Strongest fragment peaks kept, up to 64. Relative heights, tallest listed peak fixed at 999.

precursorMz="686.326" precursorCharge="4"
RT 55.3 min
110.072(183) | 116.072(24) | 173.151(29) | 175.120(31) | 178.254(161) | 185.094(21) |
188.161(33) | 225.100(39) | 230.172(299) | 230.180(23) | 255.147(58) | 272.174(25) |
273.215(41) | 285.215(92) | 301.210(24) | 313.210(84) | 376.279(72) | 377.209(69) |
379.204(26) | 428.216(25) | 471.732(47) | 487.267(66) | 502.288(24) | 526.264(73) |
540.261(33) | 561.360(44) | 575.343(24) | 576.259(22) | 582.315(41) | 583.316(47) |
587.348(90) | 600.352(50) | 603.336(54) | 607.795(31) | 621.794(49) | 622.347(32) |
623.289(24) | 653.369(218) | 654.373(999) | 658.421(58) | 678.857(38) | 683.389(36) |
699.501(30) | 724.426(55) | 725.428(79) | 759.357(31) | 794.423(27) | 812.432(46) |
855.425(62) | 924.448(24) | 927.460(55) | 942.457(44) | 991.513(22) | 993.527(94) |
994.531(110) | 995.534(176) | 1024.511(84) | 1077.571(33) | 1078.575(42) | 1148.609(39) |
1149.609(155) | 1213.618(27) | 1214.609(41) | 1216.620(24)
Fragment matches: 175.120 = y1 +R; 272.174 = y2 +P; 487.267 = y5 +SGA; 600.352 = y6 +I; 301.210 = b1 +(+229.16)-A; 502.288 = b4 +SGG; 603.336 = b5 +T; 855.425 = b7 +HD; 428.216 = b7²⁺; 942.457 = b8 +S; 471.732 = b8²⁺; 540.261 = b9²⁺ +H; 621.794 = b10²⁺ +Y; 759.357 = b12²⁺ +FQ; 255.147 = y2-NH3; 683.389 = y7-CH4SO; 812.432 = y8-CH4SO; 927.460 = y9-CH4SO; 1024.511 = y10-CH4SO; 924.448 = b8-H2O; 273.215 = a1; 575.343 = a5; 110.072 = Imm-H; 230.172 = tag ion
Leading candidate: (+229.16)-ASGGTHDSHYFQHPDEM(+15.99)ISGAPR - 80%; or (+229.16)-ASGGTHDSHYFQHP(+15.99)DEMISGAPR - 10%; or (+229.16)-ASGGTHDSHYFQH(+15.99)PDEMISGAPR - 5%
These differ only in where the modification sits.
Protein match: DEAD/DEAH box helicase domain protein (Dhaf_0631, B8FV51)
Location: 1152-1174
Taxon: Desulfitobacterium hafniense
Observed mass: 2741.275 Da

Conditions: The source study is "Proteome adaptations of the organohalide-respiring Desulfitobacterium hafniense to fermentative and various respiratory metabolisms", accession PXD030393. Derived from Desulfitobacterium hafniense DCB-2. The peptides come from proteins digested with trypsin. The peptide ions were fragmented by HCD; the mass spectrometer was Orbitrap Fusion Lumos.